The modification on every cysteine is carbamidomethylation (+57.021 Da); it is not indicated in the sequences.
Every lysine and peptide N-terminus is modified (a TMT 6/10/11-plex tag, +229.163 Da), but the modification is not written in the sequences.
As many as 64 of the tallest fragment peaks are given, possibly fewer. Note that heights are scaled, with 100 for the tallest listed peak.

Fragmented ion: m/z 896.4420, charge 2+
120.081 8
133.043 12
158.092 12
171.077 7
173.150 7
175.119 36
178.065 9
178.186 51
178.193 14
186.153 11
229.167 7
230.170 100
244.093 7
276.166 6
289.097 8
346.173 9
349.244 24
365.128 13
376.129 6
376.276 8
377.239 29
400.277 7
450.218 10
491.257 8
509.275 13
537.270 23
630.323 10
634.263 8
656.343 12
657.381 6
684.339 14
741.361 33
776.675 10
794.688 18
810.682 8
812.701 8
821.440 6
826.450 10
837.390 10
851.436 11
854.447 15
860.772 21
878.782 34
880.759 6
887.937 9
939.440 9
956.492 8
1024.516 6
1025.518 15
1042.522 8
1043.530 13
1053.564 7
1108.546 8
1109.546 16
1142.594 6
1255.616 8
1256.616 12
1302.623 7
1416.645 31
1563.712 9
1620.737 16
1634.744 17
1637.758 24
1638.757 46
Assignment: FCFGITSVCQSTR, confident
Formula: C74[13C]4H123N20[15N]O23S2
Calculated monoisotopic mass: 1790.8647 Da
Mass error: +2.7 ppm
Backbone bonds with an ion: 10 of 12
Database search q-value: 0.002
Measured neutral mass: 1790.869 Da
Fragment ions:
120.081 8 imm. F
133.043 12 imm. C(cam)
158.092 12 y1-NH3
171.077 7 none
173.150 7 none
175.119 36 y1
178.065 9 none
178.186 51 none
178.193 14 none
186.153 11 none
229.167 7 none
230.170 100 cleaved tag
244.093 7 none
276.166 6 y2
289.097 8 none
346.173 9 y3-NH3
349.244 24 a1
365.128 13 int. CFG
376.129 6 int. CQS
376.276 8 none
377.239 29 b1
400.277 7 none
450.218 10 none
491.257 8 y4
509.275 13 a2
537.270 23 b2
630.323 10 none
634.263 8 y5-NH3
656.343 12 a3
657.381 6 none
684.339 14 b3
741.361 33 b4
776.675 10 none
794.688 18 none
810.682 8 none
812.701 8 none
821.440 6 none
826.450 10 a5
837.390 10 y7
851.436 11 none
854.447 15 b5
860.772 21 none
878.782 34 none
880.759 6 none
887.937 9 none
939.440 9 none
956.492 8 none
1024.516 6 b7-H2O
1025.518 15 none
1042.522 8 b7
1043.530 13 none
1053.564 7 none
1108.546 8 y10
1109.546 16 none
1142.594 6 none
1255.616 8 y11
1256.616 12 y11 M+1
1302.623 7 none
1416.645 31 none
1563.712 9 none
1620.737 16 none
1634.744 17 none
1637.758 24 none
1638.757 46 none

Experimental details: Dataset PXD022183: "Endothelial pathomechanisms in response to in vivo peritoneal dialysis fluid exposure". Organism of origin: Homo sapiens. The study examines how exposure to conventional glucose-based peritoneal dialysis fluid changes the proteome of peritoneal vascular endothelium. Omental arterioles were micro-dissected from biopsies of children on peritoneal dialysis and of age-matched controls with normal renal function, then compared by TMT multiplexed proteomics; a parallel in vitro endothelial cell model tested dialysis fluid with and without alanyl-glutamine. Proteolysis: trypsin. Mass spectrometer Q Exactive, fragmentation HCD.